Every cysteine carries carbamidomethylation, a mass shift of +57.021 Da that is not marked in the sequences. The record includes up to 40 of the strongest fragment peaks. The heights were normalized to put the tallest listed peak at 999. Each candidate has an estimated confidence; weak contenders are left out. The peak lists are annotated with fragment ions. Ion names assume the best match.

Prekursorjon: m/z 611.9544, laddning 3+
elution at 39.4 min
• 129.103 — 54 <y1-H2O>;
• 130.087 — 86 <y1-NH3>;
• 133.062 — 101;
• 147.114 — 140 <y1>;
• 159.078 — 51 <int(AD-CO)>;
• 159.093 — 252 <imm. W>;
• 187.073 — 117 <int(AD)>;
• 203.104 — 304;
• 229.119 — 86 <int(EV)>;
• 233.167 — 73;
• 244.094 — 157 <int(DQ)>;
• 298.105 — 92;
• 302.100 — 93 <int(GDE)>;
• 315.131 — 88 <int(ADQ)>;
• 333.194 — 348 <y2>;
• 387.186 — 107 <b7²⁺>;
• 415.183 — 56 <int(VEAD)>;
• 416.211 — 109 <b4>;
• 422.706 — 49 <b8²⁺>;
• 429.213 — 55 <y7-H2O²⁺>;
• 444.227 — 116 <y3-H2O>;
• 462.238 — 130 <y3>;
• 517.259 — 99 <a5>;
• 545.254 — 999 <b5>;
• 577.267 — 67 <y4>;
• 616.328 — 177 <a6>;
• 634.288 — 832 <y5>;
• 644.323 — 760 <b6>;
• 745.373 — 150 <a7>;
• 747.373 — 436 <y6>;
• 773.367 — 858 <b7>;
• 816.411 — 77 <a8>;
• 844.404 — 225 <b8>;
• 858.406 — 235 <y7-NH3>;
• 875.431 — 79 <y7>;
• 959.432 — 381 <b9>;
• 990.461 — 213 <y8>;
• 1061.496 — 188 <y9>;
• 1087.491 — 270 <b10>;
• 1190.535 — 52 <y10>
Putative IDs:
- RMGAEVEADQLGDEWK (confidence 0.99)
Modified residues: none
Theoretical neutral mass: 1832.8363 Da
Mass error: +2.8 ppm
Intensity explained: 93%
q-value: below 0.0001
Protein: 40S ribosomal protein S6 (LOC113503306, A0A7E5WJQ8)
Taxon: Trichoplusia ni
Neutral mass: 1832.841 Da
Order not shown by the fragments: R1-A4

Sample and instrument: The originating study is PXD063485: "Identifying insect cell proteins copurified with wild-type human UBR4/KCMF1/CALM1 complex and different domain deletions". The sample comes from Trichoplusia ni. Sample conditions: strain: High Five cells; material: purified recombinant human UBR4/KCMF1/CALM1 complex with copurified insect proteins; extract: HisTrap affinity and size-exclusion purification. Enzymatic digestion was performed using trypsin. Fragment spectra were generated by HCD and measured on Orbitrap Exploris 480.